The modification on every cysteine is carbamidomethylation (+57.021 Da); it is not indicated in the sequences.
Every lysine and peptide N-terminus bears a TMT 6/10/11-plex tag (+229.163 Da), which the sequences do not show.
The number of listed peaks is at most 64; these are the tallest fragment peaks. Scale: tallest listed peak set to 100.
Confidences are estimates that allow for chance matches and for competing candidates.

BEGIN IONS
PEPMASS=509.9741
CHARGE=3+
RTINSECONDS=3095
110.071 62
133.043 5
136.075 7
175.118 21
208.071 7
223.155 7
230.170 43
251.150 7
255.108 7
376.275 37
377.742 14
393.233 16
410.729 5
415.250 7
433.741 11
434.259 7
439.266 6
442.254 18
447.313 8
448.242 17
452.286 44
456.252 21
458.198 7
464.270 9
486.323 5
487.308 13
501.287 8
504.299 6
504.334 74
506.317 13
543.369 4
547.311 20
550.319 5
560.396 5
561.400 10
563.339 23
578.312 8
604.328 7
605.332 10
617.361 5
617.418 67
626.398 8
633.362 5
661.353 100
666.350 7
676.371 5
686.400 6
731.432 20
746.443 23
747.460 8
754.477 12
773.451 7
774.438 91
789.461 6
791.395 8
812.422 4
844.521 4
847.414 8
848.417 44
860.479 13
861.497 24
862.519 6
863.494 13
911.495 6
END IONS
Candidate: SMVNLHIQK
Estimated probability: 99%
Competing matches: none close
PTMs: only the fixed ones
Calculated mass: 1526.9009 Da
Intensity explained: 57%
Species: Felis catus
Residues the ladder does not order: S1-M2
Labelled peaks: 110.071 [Imm-H] | 223.155 [internal LH-CO] | 230.170 [whole tag] | 251.150 [internal LH] | 376.275 [y1] | 377.742 [y4 2+] | 448.242 [b2] | 456.252 [b6 2+] | 486.323 [y2-H2O] | 487.308 [y2-NH3] | 504.299 [p-NH3 3+] | 504.334 [y2] | 547.311 [b3] | 617.418 [y3] | 633.362 [a4] | 661.353 [b4] | 746.443 [a5] | 754.477 [y4] | 774.438 [b5] | 911.495 [b6]

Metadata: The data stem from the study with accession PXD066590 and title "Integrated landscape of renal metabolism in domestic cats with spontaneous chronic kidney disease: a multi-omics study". This one is from Felis catus. Experimental condition: material: kidney medulla. Proteolysis was carried out with trypsin. These spectra were measured on Orbitrap Fusion Lumos.